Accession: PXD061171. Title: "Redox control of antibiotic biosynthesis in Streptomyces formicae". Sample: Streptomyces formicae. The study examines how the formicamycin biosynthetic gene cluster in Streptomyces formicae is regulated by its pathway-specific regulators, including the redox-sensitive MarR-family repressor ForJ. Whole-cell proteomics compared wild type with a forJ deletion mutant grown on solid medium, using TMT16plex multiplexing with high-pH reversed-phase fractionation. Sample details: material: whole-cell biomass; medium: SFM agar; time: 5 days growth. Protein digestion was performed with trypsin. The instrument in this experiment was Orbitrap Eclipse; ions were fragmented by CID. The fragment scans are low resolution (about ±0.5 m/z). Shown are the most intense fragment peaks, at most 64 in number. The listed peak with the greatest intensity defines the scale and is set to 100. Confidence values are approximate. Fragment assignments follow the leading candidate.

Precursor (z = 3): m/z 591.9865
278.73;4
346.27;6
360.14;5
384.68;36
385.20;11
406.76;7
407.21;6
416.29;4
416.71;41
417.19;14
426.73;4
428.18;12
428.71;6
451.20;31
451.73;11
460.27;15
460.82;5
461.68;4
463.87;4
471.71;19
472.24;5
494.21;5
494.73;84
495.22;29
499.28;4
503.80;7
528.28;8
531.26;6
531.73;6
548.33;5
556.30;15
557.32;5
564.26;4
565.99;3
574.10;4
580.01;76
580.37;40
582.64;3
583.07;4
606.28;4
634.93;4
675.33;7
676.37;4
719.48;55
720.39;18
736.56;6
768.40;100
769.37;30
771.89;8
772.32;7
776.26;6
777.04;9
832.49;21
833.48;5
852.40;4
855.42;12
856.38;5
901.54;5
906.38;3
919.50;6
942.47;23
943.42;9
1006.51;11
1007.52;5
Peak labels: 384.68 is y7 2+; 416.71 is b4 2+; 428.18 is y8 2+; 460.27 is b5 2+; 471.71 is y9 2+; 494.73 is b6-H2O 2+; 503.80 is b6 2+; 528.28 is y10 2+; 556.30 is y5; 557.32 is y5 iso1; 606.28 is b2; 719.48 is b3; 720.39 is b3 iso1; 768.40 is y7; 769.37 is y7 iso1; 771.89 is b11 2+; 832.49 is b4; 833.48 is b4 iso1; 855.42 is y8; 856.38 is y8 iso1; 901.54 is b5-H2O; 919.50 is b5; 942.47 is y9; 943.42 is y9 iso1; 1006.51 is b6; 1007.52 is b6 iso1
Assignment: [TMTpro]-DWLISSPDPQVGR
Posterior probability: 99%
Mods: a TMTpro tag on the N-terminus; Elemental formula: C73[13C]7H125N19[15N]2O24; Calculated monoisotopic mass: 1772.9382 Da; Precursor mass error: -0.3 ppm; Bond coverage: 7 of 12; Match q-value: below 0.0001; Protein match: Putative transcriptional regulator (KY5_3559c, A0A291QAQ6); Position in protein: 142-154; Taxon: Streptomyces formicae; Residues the ladder does not order: D1-W2, P7-D8, P9-V11, G12-R13